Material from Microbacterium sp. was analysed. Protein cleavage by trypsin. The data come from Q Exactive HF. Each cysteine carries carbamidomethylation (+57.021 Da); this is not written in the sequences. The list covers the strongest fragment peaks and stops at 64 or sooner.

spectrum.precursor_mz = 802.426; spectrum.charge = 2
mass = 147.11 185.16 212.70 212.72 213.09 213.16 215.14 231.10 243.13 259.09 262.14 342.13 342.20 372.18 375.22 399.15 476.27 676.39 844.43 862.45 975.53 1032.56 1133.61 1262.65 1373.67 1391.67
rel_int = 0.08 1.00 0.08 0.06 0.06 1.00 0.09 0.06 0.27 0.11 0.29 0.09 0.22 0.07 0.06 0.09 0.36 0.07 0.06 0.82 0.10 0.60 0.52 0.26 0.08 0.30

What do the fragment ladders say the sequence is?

The neutral mass calculated from the precursor m/z 802.426 and charge 2+ is 1602.837 Da.

y ions: C-terminus first, starting mass water plus a proton (19.018):
y1 147.11: +128.09 = K
y2 262.14: +115.03 = D
y3 375.22: +113.08 = L/I
y4 476.27: +101.05 = T
y6 676.39: +200.12 = perhaps L/I + S, or T + V (order unknown)
y? 862.45: +186.06 = perhaps W, or A + D, or E + G (order unknown)
y? 975.53: +113.08 = L/I
y? 1032.56: +57.03 = G
y? 1133.61: +101.05 = T
y? 1262.65: +129.04 = E
y? 1391.67: +129.02 = E
MH+ - last y ion: 212.17 = a gap of unknown composition

b series, N-terminal end first, starting from the mass of a proton (1.007):
b2 213.16: +212.15 = perhaps L/I + V (order unknown)
b3 342.20: +129.04 = E

Combined: [gap 212.15]EETGL[gap 186.06][gap 200.12]TLDK. These steps give only the mass of each gap. I and L are not distinguished.

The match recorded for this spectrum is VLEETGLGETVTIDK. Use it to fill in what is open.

212.15 = VL (calculated 212.152)
186.06 = GE (calculated 186.064)
200.12 = TV (calculated 200.116)
Calculated mass 1602.835 Da; observed 1602.837 Da.

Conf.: 0.99
Peaks accounted for: y1 147.11; a2 185.16; internal ET-H2O 213.09; b2 213.16; internal TI 215.14; internal ET 231.10; internal LE 243.13; internal EE 259.09; y2 262.14; b3 342.20; y3 375.22; y4 476.27; y6 676.39; y8-H2O 844.43; y8 862.45; y9 975.53; y10 1032.56; y11 1133.61; y12 1262.65; y13-H2O 1373.67; y13 1391.67